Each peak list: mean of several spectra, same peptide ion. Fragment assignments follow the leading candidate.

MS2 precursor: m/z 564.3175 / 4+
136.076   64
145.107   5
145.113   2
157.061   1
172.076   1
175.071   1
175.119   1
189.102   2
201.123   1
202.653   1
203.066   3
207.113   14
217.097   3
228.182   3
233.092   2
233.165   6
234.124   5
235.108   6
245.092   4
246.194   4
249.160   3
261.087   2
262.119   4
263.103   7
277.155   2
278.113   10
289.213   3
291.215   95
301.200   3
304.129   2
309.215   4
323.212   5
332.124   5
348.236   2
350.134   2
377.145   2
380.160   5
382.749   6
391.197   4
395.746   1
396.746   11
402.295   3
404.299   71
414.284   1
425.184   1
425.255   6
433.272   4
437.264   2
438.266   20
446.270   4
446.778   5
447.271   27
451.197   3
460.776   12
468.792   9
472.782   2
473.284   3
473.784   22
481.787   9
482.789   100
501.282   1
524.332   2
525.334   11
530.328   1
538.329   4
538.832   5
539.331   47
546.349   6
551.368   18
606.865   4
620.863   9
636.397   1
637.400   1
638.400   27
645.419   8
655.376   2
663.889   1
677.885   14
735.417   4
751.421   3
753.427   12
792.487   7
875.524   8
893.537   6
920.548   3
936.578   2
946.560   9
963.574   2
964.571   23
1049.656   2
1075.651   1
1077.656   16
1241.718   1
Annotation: Imm-Y 136.076 | tag ion 145.107 | internal-DS-CO 175.071 | y2(2+) 202.653 | internal-DS 203.066 | internal-SF-CO 207.113 | internal-SF-H2O 217.097 | internal-NF-CO 234.124 | internal-SF 235.108 | internal-LY-CO 249.160 | internal-NF 262.119 | internal-FD 263.103 | internal-LY 277.155 | internal-YN 278.113 | y1 291.215 | b3(2+) 323.212 | internal-FDS-H2O 332.124 | internal-FDS 350.134 | internal-NFD 377.145 | internal-LYN 391.197 | b4(2+) 396.746 | y2 404.299 | internal-YNF 425.184 | b5-H2O(2+) 438.266 | b5(2+) 447.271 | b6-H2O(2+) 473.784 | b6(2+) 482.789 | b7-H2O(2+) 530.328 | b7(2+) 539.331 | b2 546.349 | y3 551.368 | b8(2+) 620.863 | y4 638.400 | b3 645.419 | b9(2+) 677.885 | y5-H2O 735.417 | b10(2+) 751.421 | y5 753.427 | b4 792.487 | b5-H2O 875.524 | b5 893.537 | a6 936.578 | b6-H2O 946.560 | b6 964.571 | a7 1049.656 | b7 1077.656
First choice: (itraq4)-EK(itraq4)VFTALYNFDSFIK(itraq4)
Estimated probability: 99%
Elemental formula: C100[13C]9H164N21[15N]3O27 | Intensity explained: 82% | Bonds covered: 13 of 14 | Protein match: High molecular weight rhoptry protein 3 (RhopH3, Q8I395) | Location: 674-688 | Residues the ladder does not order: E1-K2

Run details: Source species: Plasmodium falciparum. Fragmented using HCD.